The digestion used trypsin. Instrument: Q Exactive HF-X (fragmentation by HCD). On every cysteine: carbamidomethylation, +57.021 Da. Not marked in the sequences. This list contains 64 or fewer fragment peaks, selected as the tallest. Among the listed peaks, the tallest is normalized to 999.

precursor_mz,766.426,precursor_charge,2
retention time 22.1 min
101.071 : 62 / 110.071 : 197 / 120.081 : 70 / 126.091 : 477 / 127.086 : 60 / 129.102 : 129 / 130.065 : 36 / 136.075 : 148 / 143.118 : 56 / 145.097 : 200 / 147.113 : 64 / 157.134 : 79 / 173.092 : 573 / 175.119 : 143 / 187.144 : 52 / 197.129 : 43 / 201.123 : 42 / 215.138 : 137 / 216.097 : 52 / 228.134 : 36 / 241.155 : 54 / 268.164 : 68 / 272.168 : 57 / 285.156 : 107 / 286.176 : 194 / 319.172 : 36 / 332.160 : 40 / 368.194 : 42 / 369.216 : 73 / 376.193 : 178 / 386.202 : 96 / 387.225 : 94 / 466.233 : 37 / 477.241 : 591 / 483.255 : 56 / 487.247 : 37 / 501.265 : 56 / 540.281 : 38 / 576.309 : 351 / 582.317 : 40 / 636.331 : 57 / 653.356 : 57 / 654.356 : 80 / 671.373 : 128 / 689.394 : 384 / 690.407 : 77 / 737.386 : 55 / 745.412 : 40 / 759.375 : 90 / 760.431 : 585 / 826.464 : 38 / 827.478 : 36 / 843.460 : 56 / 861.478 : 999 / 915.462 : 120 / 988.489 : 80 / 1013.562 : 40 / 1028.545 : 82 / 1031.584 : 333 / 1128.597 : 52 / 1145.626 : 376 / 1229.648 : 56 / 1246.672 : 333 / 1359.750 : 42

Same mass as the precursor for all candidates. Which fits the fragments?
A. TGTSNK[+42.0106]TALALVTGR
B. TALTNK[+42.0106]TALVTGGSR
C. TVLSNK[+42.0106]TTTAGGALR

TALTNK[+42.0106]TALVTGGSR, candidate B. b and y ions matched: 1 for A, 18 for B and 2 for C.

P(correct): 99%
Peak assignments: K(ac)-NH3 immonium = 126.091, K(ac) immonium = 143.118, a2 = 145.097, b2 = 173.092, y1 = 175.119, internal LT-CO = 187.144, internal LT-H2O = 197.129, internal VT = 201.123, internal LT = 215.138, internal TN = 216.097, b3-H2O = 268.164, internal NK[+42.0106] = 285.156, b3 = 286.176, y3 = 319.172, internal TNK[+42.0106]-H2O = 368.194, b4-H2O = 369.216, y4 = 376.193, internal TNK[+42.0106] = 386.202, b4 = 387.225, y5 = 477.241, b5-H2O = 483.255, internal TNK[+42.0106]T = 487.247, b5 = 501.265, y6 = 576.309, b6-H2O = 653.356, b6 = 671.373, y7 = 689.394, y8 = 760.431, b8 = 843.460, y9 = 861.478, y10 = 1031.584, y11-NH3 = 1128.597, y11 = 1145.626, y12-NH3 = 1229.648, y12 = 1246.672, y13 = 1359.750